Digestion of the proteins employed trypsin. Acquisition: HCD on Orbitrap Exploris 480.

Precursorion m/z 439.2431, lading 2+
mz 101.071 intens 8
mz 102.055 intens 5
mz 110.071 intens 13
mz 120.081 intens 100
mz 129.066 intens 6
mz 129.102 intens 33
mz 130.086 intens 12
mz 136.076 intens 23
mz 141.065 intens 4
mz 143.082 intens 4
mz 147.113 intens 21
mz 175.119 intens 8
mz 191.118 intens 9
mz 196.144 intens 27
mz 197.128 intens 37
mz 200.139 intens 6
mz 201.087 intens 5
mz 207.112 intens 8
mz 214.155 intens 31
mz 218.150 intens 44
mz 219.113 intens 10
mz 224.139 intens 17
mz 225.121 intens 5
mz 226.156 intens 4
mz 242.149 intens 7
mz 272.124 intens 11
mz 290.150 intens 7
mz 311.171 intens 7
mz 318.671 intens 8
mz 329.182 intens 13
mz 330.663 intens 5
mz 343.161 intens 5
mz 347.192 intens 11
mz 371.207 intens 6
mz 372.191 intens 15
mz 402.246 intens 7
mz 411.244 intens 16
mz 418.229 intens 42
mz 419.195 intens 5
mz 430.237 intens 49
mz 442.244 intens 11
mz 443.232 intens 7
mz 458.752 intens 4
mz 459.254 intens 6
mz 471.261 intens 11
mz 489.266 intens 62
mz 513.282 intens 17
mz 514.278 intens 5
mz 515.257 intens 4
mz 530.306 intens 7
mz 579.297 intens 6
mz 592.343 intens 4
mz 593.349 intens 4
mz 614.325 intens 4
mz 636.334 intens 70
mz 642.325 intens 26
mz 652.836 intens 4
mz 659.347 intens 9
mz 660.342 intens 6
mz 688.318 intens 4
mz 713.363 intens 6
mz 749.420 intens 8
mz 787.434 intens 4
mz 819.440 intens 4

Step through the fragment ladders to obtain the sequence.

Precursor (2+) at m/z 439.2431: neutral mass 876.472 Da.

From a start of water plus a proton (19.018), the y ions read from the C-terminal end:
y1 147.113: +128.095 = K
y2 218.150: +71.037 = A
y3 347.192: +129.042 = E
y4 418.229: +71.037 = A
y5 489.266: +71.037 = A
y6 636.334: +147.068 = F
y7 749.420: +113.086 = L/I
Spacing between the final y ion and MH+: 128.06 = Q

The matching sequence is QLFAAEAK, which has a calculated mass of 876.471 Da. Telling L from I takes more than these masses.

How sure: 99%
What each peak is: a1 101.071, imm E 102.055, imm F 120.081, y1-H2O 129.102, y1-NH3 130.086, int(AA) 143.082, y1 147.113, int(FA-CO) 191.118, y2-H2O 200.139, int(AE) 201.087, a2 214.155, y2 218.150, int(FA) 219.113, b2-H2O 224.139, b2-NH3 225.121, b2 242.149, int(AAE) 272.124, int(FAA) 290.150, y6(2+) 318.671, y3-H2O 329.182, int(AAEA) 343.161, y3 347.192, b3-H2O 371.207, b3-NH3 372.191, y4 418.229, int(FAAE) 419.195, precursor-H2O(2+) 430.237, b4-H2O 442.244, b4-NH3 443.232, y5-H2O 471.261, y5 489.266, b5-H2O 513.282, y6 636.334, b6-H2O 642.325, b7-H2O 713.363, y7 749.420